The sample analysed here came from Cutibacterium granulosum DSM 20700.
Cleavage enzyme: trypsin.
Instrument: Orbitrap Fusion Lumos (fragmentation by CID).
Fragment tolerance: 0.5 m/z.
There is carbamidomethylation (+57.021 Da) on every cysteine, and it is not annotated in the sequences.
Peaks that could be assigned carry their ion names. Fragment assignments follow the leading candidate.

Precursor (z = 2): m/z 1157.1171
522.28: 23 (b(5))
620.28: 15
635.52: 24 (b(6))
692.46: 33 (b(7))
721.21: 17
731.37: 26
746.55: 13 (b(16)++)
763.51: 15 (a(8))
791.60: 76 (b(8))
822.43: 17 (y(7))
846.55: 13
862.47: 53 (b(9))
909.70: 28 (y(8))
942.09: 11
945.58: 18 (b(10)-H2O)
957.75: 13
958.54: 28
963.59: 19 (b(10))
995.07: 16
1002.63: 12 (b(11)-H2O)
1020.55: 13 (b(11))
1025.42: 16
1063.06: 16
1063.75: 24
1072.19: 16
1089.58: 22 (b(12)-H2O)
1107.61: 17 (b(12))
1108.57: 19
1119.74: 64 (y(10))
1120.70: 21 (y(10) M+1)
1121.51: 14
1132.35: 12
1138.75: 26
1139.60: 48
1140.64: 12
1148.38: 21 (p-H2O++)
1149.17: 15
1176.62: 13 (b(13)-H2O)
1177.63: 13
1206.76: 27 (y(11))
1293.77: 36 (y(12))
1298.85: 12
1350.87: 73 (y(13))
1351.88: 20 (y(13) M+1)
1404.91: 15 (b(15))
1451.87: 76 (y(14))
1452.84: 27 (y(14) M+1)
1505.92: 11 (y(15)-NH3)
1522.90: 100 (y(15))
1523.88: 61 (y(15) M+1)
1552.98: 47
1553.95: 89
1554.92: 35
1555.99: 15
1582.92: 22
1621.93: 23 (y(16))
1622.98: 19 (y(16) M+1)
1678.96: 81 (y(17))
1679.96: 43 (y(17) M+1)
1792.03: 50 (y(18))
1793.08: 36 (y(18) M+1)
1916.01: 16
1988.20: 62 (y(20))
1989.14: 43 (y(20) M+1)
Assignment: STHPVLGVATGSSPLSTYQALAR
ID confidence: 0.99
Elemental formula: C101H165N29O33; Precursor error: +3.1 ppm; Bond coverage: 12 of 22; Protein match: Glucosamine-6-phosphate deaminase (nagB, U1EUA6); Protein's organism: Cutibacterium granulosum